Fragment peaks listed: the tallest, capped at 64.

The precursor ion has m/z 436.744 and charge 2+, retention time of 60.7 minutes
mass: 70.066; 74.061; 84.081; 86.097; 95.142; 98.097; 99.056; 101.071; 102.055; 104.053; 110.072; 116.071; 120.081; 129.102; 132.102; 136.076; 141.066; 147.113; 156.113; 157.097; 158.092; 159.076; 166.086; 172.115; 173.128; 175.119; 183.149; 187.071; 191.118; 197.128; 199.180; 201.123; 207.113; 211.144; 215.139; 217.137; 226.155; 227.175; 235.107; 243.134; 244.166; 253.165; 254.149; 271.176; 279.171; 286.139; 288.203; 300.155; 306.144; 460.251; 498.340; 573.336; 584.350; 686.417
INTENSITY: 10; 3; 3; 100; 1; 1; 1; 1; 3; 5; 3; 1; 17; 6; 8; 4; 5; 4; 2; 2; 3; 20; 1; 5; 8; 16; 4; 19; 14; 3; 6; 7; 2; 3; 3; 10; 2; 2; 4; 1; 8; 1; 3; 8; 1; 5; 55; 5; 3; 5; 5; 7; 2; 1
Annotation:
immonium L/I: 86.097
y1-NH3: 158.092
a2: 159.076
y1: 175.119
b2: 187.071
internal LL-CO: 199.180
internal LL: 227.175
y2-NH3: 271.176
internal LGD: 286.139
y2: 288.203
b3: 300.155
y4: 460.251
y5: 573.336
y6: 686.417
Plausible peptides: {"DALLGDIR": 0.98}
Mods: none; Calculated mass: 871.4763 Da; Share of listed intensity explained: 60%; Bonds covered: 5 of 7; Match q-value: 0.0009; From protein: Verprolin (VRP1, P37370); Residues: 32-39; Organism: Saccharomyces cerevisiae

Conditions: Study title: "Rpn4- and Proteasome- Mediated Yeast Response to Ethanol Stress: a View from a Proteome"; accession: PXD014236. The biological material was derived from Saccharomyces cerevisiae. Sample conditions: medium: YPD. Digestion was done with trypsin. Data were collected on Q Exactive HF.